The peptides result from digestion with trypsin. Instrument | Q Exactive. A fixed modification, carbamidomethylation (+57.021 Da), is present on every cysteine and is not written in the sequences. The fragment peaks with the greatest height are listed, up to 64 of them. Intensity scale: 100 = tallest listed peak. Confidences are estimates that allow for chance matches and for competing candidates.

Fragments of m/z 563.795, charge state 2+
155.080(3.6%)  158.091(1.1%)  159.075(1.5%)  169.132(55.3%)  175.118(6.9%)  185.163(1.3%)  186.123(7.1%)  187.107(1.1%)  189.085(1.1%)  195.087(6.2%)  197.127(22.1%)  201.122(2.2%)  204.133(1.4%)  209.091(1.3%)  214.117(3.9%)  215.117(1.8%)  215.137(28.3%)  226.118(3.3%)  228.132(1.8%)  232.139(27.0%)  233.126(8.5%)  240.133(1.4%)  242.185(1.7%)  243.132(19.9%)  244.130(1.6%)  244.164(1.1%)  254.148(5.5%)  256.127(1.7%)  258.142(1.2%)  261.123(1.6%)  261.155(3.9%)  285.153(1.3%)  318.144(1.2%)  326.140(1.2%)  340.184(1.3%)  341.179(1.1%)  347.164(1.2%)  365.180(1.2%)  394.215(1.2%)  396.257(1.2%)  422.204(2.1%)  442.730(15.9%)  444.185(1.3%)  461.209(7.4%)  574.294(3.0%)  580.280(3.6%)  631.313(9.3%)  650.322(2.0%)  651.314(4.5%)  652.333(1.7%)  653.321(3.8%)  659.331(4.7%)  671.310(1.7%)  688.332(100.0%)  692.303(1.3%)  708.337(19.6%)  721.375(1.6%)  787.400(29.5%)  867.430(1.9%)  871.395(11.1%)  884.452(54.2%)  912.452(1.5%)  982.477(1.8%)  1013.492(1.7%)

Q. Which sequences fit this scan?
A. IEPVGGLNDGR - firm, 99%

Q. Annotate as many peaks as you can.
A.
158.091,y1-NH3+
169.132,PV-CO internal
175.118,y1+
197.127,PV internal
214.117,VGG internal
215.137,a2+
228.132,LN internal
232.139,y2+
243.132,b2+
254.148,PVG internal
285.153,GLN internal
340.184,b3+
347.164,y3+
442.730,y9++
444.185,y4-NH3+
461.209,y4+
574.294,y5+
631.313,y6+
671.310,y7-NH3+
688.332,y7+
787.400,y8+
867.430,y9-NH3+
884.452,y9+
1013.492,y10+

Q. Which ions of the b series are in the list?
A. b2 and b3.

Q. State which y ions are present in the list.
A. y1, y2, y3, y4, y5, y6, y7, y8, y9 and y10.